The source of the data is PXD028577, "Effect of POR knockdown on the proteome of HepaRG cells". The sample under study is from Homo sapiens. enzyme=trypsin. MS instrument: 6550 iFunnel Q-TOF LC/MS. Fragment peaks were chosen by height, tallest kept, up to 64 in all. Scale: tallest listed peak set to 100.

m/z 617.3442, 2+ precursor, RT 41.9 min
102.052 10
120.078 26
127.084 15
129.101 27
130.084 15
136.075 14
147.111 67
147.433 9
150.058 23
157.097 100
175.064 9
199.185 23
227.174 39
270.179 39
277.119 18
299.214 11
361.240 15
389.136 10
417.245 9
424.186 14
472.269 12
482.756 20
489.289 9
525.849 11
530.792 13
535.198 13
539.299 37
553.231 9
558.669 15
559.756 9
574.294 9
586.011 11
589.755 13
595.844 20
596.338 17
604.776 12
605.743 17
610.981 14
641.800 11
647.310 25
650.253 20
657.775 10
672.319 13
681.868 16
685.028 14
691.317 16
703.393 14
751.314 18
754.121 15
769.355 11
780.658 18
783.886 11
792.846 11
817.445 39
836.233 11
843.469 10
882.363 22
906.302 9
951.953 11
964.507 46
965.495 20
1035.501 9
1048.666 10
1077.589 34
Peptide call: [Carbamyl]-LLFNDVQTLK
Conf.: good
Formula: C56H92N14O17; Monoisotopic mass: 1232.6765 Da; Explained intensity: 43%; Cleavages seen: 6 of 9; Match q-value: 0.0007; Taxon: Homo sapiens; Neutral mass: 1232.674 Da
Interpreted peaks:
mz,ion
120.078,imm(F)
129.101,a1
130.084,y1-NH3
147.111,y1
157.097,b1
270.179,b2
361.240,y3
417.245,b3
472.269,y4-NH3
482.756,y8^2
530.792,y9-NH3^2
539.299,y9^2
703.393,y6
817.445,y7
964.507,y8
1077.589,y9